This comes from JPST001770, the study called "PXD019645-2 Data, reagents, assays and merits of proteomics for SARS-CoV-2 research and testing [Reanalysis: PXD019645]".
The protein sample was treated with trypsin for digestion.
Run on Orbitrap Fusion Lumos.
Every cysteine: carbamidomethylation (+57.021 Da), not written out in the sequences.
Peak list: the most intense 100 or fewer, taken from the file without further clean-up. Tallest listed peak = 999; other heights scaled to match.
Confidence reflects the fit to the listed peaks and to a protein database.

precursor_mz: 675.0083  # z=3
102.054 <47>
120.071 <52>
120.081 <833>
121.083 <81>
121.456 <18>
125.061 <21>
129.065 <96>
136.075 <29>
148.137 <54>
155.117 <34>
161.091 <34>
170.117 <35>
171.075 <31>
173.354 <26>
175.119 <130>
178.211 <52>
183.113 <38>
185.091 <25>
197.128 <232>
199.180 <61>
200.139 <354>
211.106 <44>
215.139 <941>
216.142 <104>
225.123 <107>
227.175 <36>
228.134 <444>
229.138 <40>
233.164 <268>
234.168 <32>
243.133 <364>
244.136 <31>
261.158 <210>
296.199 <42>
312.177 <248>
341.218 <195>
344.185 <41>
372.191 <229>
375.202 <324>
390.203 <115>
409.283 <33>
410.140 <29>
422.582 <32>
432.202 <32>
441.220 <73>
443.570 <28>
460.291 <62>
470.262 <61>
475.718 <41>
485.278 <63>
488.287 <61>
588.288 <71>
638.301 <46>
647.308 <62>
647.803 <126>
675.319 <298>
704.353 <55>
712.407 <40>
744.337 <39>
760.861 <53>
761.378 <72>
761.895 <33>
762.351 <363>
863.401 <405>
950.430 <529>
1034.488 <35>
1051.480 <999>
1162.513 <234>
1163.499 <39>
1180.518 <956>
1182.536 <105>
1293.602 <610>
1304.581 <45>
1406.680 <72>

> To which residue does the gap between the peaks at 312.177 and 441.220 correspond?
A gap of 129.043 fits glutamate (E), residue mass 129.043.

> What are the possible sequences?
1. EIFLNILETSTSSFEHR (confidence 99%)

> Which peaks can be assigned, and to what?
102.054 -> a1+, 120.081 -> imm. F, 121.083 -> imm. F isotope, 175.119 -> y1+, 199.180 -> int IL-CO, 200.139 -> int LN-CO, 215.139 -> a2+, 216.142 -> a2+ isotope, 225.123 -> b2-H2O+, 227.175 -> int IL, 228.134 -> int LN, 229.138 -> int LN isotope, 233.164 -> int IF-CO, 234.168 -> int IF-CO isotope, 243.133 -> b2+, 244.136 -> b2+ isotope, 261.158 -> int IF, 312.177 -> y2+, 341.218 -> int LNI, 372.191 -> b3-H2O+, 375.202 -> int FLN, 390.203 -> b3+, 432.202 -> y7++, 441.220 -> y3+, 470.262 -> int NILE, 475.718 -> y8++, 485.278 -> b4-H2O+, 488.287 -> int IFLN, 588.288 -> y4+, 638.301 -> y11-H2O++, 647.308 -> y11++, 712.407 -> b6-H2O+, 744.337 -> y6-H2O+, 760.861 -> y13++, 762.351 -> y6+, 863.401 -> y7+, 950.430 -> y8+, 1051.480 -> y9+, 1162.513 -> y10-H2O+, 1163.499 -> y10-NH3+, 1180.518 -> y10+, 1293.602 -> y11+, 1406.680 -> y12+

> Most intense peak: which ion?
Ion: y9+. m/z: 1051.480. Corresponds to the last 9 residues (TSTSSFEHR), charge 1+.